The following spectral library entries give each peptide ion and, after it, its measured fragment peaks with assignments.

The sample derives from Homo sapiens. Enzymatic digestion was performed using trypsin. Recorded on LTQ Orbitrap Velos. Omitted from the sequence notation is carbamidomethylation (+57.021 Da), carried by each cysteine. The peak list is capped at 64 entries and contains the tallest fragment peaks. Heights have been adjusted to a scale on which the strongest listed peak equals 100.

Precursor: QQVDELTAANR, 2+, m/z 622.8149
• 86.097 (28) imm. L/I
• 91.608 (4)
• 101.071 (25) a1
• 110.071 (14)
• 112.087 (9) imm. R-NH3
• 128.082 (26)
• 129.066 (34)
• 129.102 (100)
• 130.097 (6)
• 146.092 (27)
• 156.077 (8)
• 158.092 (12) y1-NH3
• 175.119 (48) y1
• 183.113 (6)
• 187.108 (3) internal-VD-CO
• 195.076 (8)
• 211.119 (29)
• 212.103 (18)
• 215.102 (9) internal-VD
• 215.139 (5) internal-LT
• 223.071 (7)
• 225.099 (7)
• 225.159 (5)
• 228.134 (5) internal-QV
• 234.145 (5)
• 239.113 (56) b2-H2O
• 240.097 (70) b2-NH3
• 242.185 (9)
• 245.076 (23) internal-DE
• 253.093 (10)
• 255.108 (3)
• 256.165 (7)
• 257.124 (18) b2
• 272.135 (15) y2-NH3
• 289.161 (10) y2
• 294.145 (7)
• 311.170 (9)
• 338.181 (9) b3-H2O
• 339.165 (12) b3-NH3
• 341.254 (7)
• 344.144 (13) internal-VDE
• 360.199 (12) y3
• 414.206 (6) y4-NH3
• 431.236 (27) y4
• 437.165 (5)
• 453.207 (13) b4-H2O
• 454.191 (10) b4-NH3
• 532.282 (54) y5
• 565.807 (5)
• 582.249 (6) b5-H2O
• 605.799 (5)
• 613.811 (18) prec-H2O²⁺
• 645.366 (38) y6
• 646.359 (21)
• 756.399 (8) y7-H2O
• 757.390 (7) y7-NH3
• 774.408 (46) y7
• 775.401 (22)
• 872.414 (5) y8-NH3
• 886.432 (7)
• 889.435 (57) y8
• 903.453 (23)
• 988.503 (42) y9
• 1002.520 (30)
ID confidence: 99%

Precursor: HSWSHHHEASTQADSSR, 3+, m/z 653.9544
• 136.075 (5)
• 147.112 (6)
• 152.080 (5)
• 158.092 (6) y1-NH3
• 158.964 (6)
• 159.092 (5) imm. W
• 175.118 (30) y1
• 179.091 (8)
• 184.001 (100)
• 202.108 (8)
• 225.098 (37) b2
• 232.074 (24)
• 244.165 (10)
• 247.129 (7)
• 258.145 (10)
• 267.108 (9)
• 273.119 (7)
• 275.124 (13)
• 285.011 (11)
• 288.136 (6)
• 345.014 (44)
• 349.183 (54) y3
• 352.196 (13)
• 355.069 (28)
• 378.077 (13)
• 445.705 (7)
• 455.262 (8)
• 460.250 (10)
• 468.293 (22)
• 478.682 (26)
• 480.192 (11) b4-H2O
• 498.217 (11) b4
• 515.328 (12)
• 516.317 (12)
• 535.252 (13) y5
• 559.721 (8)
• 560.211 (10)
• 568.721 (23)
• 569.218 (27)
• 574.715 (10)
• 575.216 (12)
• 583.728 (32)
• 584.229 (36)
• 593.289 (9)
• 594.767 (10) y11²⁺
• 607.273 (11)
• 617.194 (51)
• 637.263 (38)
• 663.300 (10) y6
• 744.328 (9) a6
• 772.323 (12) b6
• 851.380 (10) y8
• 922.423 (41) y9
• 1051.462 (36) y10
• 1188.522 (22) y11
ID confidence: 99%

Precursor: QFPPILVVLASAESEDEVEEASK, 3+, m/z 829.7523
• 183.148 (13) internal-PI-CO
• 186.091 (13)
• 199.070 (11)
• 201.087 (8) internal-AE
• 201.122 (14)
• 211.143 (9) internal-PI
• 213.159 (10) internal-LV
• 215.137 (8)
• 216.133 (9) y2-H2O
• 231.112 (44)
• 234.144 (55) y2
• 245.076 (20) internal-ED
• 248.139 (45) a2
• 254.150 (9)
• 259.091 (10) internal-EE
• 280.201 (19)
• 288.118 (11) internal-SAE
• 305.181 (42) y3
• 308.196 (55) internal-PPI
• 398.240 (37)
• 416.212 (15) y4-H2O
• 421.279 (84) internal-PPIL
• 434.223 (40) y4
• 447.559 (11)
• 447.776 (43)
• 461.151 (13) internal-ESED
• 492.355 (17)
• 520.348 (78) internal-PPILV
• 538.301 (15)
• 563.269 (63) y5
• 566.296 (46) b5-NH3
• 619.413 (69) internal-PPILVV
• 662.333 (16) y6
• 678.398 (42) b6-H2O
• 679.381 (40) b6-NH3
• 696.406 (100) b6
• 732.502 (48)
• 777.463 (46) b7-H2O
• 791.367 (18) y7
• 795.477 (93) b7
• 894.547 (39) b8
• 906.402 (54) y8
• 1035.445 (16) y9
• 1122.481 (49) y10
• 1251.516 (34) y11
• 1374.209 (14)
• 1480.616 (16) y14
ID confidence: 99%